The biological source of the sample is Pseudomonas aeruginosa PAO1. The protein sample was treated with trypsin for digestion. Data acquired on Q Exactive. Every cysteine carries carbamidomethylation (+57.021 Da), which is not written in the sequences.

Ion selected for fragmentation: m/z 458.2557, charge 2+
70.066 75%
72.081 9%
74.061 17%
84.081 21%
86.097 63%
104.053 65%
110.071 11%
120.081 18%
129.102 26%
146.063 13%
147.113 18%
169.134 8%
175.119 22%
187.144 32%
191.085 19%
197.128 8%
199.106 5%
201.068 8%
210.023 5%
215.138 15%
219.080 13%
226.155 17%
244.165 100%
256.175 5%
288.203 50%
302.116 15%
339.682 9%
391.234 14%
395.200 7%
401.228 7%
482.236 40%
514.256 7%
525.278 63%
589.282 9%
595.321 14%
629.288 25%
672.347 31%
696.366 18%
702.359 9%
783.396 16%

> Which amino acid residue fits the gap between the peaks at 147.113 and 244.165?
The interval measures 97.052 and matches proline (P), residue mass 97.053.

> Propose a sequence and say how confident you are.
RVPGDFPK
Probability correct: 99%

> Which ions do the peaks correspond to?
147.113 y1 +K; 244.165 y2 +P; 391.234 y3 +F; 256.175 b2 +RV; 525.278 b5 +PGD; 672.347 b6 +F; 129.102 y1-H2O; 226.155 y2-H2O; 70.066 P immonium; 72.081 V immonium; 84.081 K-NH3 immonium; 120.081 F immonium
Probable second peptide in the scan: MSTLSGYR [z=2] - 175.119 y1; 219.080 b2; 482.236 y4; 595.321 y5; 696.366 y6; 783.396 y7